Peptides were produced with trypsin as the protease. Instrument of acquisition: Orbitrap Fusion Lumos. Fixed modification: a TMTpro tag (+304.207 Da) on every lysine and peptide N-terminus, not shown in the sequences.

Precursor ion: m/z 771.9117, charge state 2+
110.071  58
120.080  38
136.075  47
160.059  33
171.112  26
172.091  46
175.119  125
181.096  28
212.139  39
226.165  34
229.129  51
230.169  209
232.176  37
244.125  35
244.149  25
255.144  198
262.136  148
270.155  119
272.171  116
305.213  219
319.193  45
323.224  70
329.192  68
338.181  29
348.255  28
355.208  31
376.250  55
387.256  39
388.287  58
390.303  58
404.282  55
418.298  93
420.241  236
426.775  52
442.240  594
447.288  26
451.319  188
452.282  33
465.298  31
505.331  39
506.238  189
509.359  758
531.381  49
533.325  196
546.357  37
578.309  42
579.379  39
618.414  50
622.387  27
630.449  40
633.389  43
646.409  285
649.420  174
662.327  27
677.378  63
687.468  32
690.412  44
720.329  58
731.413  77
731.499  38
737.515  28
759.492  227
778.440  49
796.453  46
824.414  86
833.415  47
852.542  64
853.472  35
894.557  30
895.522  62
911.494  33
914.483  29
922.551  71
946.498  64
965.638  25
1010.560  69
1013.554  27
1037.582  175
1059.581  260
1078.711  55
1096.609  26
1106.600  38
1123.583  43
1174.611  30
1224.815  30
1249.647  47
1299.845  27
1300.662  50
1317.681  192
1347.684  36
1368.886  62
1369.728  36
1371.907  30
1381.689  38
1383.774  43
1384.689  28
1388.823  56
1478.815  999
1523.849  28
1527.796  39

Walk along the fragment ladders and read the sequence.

Charge 2+ and m/z 771.9117 put the neutral mass of the precursor at 1541.809 Da.

y series | from C-terminus | start H2O + H+ (19.018):
y1 175.119: +156.101 = R
y2 272.171: +97.052 = P
y4 506.238: +234.067 = a gap, perhaps C + M, or M(+15.99) + S
y ion 1123.583: +617.345 = an unresolved gap
Spacing between the final y ion and MH+: 419.23 = D with the terminal +304.21

Here is the b series, read from the N-terminus and starting from a proton (1.007):
b1 420.241: +419.234 = D with the terminal +304.21
b2 533.325: +113.084 = L/I
b3 646.409: +113.084 = L/I
b4 759.492: +113.083 = L/I
b5 922.551: +163.059 = Y
b6 1037.582: +115.031 = D

These steps get as far as DLLLYD[gap 234.067]PR, leaving the gaps open. Read L as L or I.

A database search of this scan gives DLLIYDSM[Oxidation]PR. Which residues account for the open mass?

234.067: SM[Oxidation], 234.067 by calculation
Its calculated mass is 1541.808 Da, and the precursor gives 1541.809.

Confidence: 99%
Interpreted peaks:
y1	175.119
y2	272.171
y4	506.238
y9	1123.583
b1	420.241
b2	533.325
b3	646.409
b4	759.492
b5	922.551
b6	1037.582
y2-NH3	255.144
y3-CH4SO	355.208
y4-CH4SO	442.240
y6-CH4SO	720.329
y7-CH4SO	833.415
y8-CH4SO	946.498
y9-CH4SO	1059.581
b7-H2O	1106.600
a2	505.331
a3	618.414
a4	731.499
a5	894.557
imm Y	136.075
tag ion	305.213